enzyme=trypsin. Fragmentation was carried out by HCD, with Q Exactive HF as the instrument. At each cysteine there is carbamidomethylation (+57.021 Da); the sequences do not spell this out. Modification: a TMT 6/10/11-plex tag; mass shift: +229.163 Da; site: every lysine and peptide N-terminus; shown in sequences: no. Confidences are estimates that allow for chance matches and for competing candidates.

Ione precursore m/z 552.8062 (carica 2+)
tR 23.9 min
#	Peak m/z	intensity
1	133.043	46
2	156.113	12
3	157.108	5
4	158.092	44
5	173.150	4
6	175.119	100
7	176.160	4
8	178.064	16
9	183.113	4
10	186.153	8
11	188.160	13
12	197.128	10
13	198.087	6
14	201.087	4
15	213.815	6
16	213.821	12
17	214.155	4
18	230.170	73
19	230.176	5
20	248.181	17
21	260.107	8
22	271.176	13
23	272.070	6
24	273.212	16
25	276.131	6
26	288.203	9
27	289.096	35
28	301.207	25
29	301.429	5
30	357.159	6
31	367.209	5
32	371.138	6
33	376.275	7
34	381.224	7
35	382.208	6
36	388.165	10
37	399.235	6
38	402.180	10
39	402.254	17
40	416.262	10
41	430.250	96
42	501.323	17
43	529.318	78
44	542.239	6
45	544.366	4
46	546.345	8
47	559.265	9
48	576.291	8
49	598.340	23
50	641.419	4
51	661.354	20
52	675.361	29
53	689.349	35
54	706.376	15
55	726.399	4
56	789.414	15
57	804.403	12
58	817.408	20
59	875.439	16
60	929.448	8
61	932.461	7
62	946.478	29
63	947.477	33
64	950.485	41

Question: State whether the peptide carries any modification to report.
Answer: No, nothing to report.

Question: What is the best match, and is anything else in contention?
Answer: AEVCQLR
ID confidence: 99%

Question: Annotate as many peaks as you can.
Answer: 133.043 [Imm-C(cam)], 157.108 [y1-18], 158.092 [y1-17], 175.119 [y1], 230.170 [whole tag], 260.107 [int. VC], 271.176 [y2-17], 273.212 [a1], 288.203 [y2], 289.096 [int. CQ], 301.207 [b1], 388.165 [int. VCQ], 399.235 [y3-17], 402.180 [int. CQL], 402.254 [a2], 416.262 [y3], 430.250 [b2], 501.323 [a3], 529.318 [b3], 559.265 [y4-17], 576.291 [y4], 661.354 [a4], 675.361 [y5], 689.349 [b4], 789.414 [a5], 804.403 [y6], 817.408 [b5]

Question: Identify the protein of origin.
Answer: Liprin-alpha-3 (Ppfia3, P60469), residues 247 to 253.

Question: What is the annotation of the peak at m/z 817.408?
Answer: Peak m/z 817.408 -> b5: the first 5 residues (AEVCQ), charge 1+.

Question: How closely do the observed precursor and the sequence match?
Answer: A theoretical m/z of 552.8053 puts the error at +1.7 ppm.

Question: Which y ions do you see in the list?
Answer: y1, y2, y3, y4, y5 and y6.